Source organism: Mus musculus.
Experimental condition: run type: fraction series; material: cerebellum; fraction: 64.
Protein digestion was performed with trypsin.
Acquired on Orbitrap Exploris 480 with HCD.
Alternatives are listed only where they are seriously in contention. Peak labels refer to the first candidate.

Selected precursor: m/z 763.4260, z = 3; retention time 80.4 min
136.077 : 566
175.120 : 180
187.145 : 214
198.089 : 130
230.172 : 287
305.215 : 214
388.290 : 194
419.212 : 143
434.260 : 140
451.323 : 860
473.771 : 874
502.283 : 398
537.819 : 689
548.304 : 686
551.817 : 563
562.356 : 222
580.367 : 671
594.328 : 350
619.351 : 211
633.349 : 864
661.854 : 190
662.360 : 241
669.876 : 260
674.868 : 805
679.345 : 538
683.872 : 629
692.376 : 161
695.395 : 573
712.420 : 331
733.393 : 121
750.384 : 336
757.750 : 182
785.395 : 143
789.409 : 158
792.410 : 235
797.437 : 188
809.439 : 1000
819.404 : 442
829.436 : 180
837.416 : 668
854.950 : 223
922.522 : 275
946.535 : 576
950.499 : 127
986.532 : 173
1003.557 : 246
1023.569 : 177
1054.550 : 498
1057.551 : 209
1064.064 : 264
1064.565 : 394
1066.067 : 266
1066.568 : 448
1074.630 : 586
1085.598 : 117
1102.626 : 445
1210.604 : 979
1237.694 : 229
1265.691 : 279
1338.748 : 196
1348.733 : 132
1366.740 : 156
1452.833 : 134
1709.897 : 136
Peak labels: 451.323 [y1 +K[TMTpro]]; 580.367 [y2 +E]; 695.395 [y3 +D]; 809.439 [y4 +N]; 922.522 [y5 +L]; 1023.569 [y6 +T]; 946.535 [b6]; 473.771 [b6^2]; 1003.557 [b7 +G]; 502.283 [b7^2]; 1102.626 [b8 +V]; 551.817 [b8^2]; 1265.691 [b9 +Y]; 633.349 [b9^2]; 1366.740 [b10 +T]; 683.872 [b10^2]; 797.437 [b12^2 +LN]; 854.950 [b13^2 +D]; 562.356 [y2-H2O]; 792.410 [y4-NH3]; 986.532 [b7-NH3]; 1085.598 [b8-NH3]; 1348.733 [b10-H2O]; 674.868 [b10-H2O^2]; 1074.630 [a8]; 1237.694 [a9]; 1338.748 [a10]; 757.750 [parent-NH3^3]; 136.077 [imm Y]; 305.215 [intact tag]
Best candidate: [TMTpro]-LRAEGDGVYTLNDEK[TMTpro]
Chance of being right: 99%
Mods: a TMTpro tag on the N-terminus and a TMTpro tag on K15
Elemental formula: C87[13C]14H164N22[15N]4O33
Mass error: +11.2 ppm
Intensity explained: 55%
Protein: Haptoglobin (Hp, Q61646)
Location: 58-72
Organism: Mus musculus
Order not shown by the fragments: L1-D6